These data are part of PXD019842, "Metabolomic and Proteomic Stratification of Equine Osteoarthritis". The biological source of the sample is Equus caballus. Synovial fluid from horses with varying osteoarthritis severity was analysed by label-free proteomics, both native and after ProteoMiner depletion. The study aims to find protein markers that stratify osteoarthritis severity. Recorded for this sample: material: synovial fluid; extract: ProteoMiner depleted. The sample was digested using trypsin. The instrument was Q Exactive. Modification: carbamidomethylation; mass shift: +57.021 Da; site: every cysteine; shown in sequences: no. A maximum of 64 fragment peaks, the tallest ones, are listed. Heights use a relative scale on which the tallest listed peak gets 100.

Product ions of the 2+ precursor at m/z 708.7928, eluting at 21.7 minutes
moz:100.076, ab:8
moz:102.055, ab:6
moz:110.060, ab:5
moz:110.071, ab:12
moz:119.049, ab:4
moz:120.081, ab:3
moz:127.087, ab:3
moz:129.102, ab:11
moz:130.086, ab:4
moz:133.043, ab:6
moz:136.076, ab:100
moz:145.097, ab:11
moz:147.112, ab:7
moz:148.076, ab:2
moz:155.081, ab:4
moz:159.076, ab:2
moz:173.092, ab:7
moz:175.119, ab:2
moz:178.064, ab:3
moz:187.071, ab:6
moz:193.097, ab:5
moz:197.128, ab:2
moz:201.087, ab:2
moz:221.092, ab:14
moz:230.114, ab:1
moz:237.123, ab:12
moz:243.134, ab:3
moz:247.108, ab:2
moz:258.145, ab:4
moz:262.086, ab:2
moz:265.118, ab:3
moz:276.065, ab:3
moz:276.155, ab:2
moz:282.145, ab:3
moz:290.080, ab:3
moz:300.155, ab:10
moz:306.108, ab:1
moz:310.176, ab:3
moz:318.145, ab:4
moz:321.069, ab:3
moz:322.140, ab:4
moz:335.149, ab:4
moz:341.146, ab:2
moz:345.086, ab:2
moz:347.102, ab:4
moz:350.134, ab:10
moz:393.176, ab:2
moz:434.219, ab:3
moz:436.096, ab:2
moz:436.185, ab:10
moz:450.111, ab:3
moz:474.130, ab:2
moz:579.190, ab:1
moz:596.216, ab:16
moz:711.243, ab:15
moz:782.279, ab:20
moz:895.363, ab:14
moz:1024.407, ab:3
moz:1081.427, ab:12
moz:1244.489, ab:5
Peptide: ATYGELADCCEK
Conf.: 99%
Also possible: none
Molecular formula: C57H89N15O23S2
Explained intensity: 85%
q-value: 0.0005
Protein: Albumin (ALB, P35747)
Protein positions: 106-117
Taxon: Equus caballus
Observed mass: 1415.571 Da
Stretches of unproven order: A1-T2
Peak identities: E immonium = 102.055 | y1-18 = 129.102 | y1-17 = 130.086 | C(cam) immonium = 133.043 | Y immonium = 136.076 | a2 = 145.097 | y1 = 147.112 | b2-18 = 155.081 | int GE-28 = 159.076 | b2 = 173.092 | int GE = 187.071 | int YG-28 = 193.097 | int YG = 221.092 | int TY-28 = 237.123 | int EL = 243.134 | int TY-18 = 247.108 | y2-18 = 258.145 | int CE-28 = 262.086 | int TY = 265.118 | int DC = 276.065 | y2 = 276.155 | int GEL-18 = 282.145 | int CE = 290.080 | int GEL = 300.155 | b3-18 = 318.145 | int CC = 321.069 | int TYG = 322.140 | int ADC = 347.102 | int YGE = 350.134 | b4 = 393.176 | int DCC = 436.096 | y3 = 436.185 | int CCE = 450.111 | y4-17 = 579.190 | y4 = 596.216 | y5 = 711.243 | y6 = 782.279 | y7 = 895.363 | y8 = 1024.407 | y9 = 1081.427 | y10 = 1244.489